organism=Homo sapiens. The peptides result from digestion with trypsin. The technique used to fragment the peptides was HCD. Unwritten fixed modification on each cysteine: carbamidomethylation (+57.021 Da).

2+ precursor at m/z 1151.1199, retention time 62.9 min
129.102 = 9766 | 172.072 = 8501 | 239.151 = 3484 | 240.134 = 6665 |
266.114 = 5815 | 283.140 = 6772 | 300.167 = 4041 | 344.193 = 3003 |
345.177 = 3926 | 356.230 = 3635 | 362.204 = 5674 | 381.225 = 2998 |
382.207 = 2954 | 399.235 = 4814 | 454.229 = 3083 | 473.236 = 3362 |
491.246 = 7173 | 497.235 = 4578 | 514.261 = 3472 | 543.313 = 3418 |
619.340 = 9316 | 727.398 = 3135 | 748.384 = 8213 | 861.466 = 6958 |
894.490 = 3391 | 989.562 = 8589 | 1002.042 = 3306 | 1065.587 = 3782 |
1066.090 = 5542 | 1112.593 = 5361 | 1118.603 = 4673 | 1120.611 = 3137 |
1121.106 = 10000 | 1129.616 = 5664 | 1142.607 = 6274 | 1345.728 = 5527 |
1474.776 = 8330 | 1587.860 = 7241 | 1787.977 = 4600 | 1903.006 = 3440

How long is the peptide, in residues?
Length: 19 residues.

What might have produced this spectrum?
(+43.01)-QKVDSLLENLEKIEKEQSK
Estimated confidence: 99%

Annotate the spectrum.
- 362.204: y3
- 491.246: y4
- 619.340: y5
- 748.384: y6
- 861.466: y7
- 989.562: y8
- 1118.603: y9
- 1345.728: y11
- 1474.776: y12
- 1587.860: y13
- 1787.977: y15
- 894.490: y15++
- 1903.006: y16
- 1065.587: y18++
- 172.072: b1
- 300.167: b2
- 399.235: b3
- 514.261: b4
- 129.102: y1-H2O
- 344.193: y3-H2O
- 345.177: y3-NH3
- 473.236: y4-H2O
- 283.140: b2-NH3
- 381.225: b3-H2O
- 382.207: b3-NH3
- 497.235: b4-NH3
- 1142.607: prec-NH3++
- 1066.090: y18++ 13C

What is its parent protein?
Heterogeneous nuclear ribonucleoprotein C-like 1 (HNRNPCL1, O60812), residues 192 to 210; the same sequence is also encoded elsewhere (other genes: 2).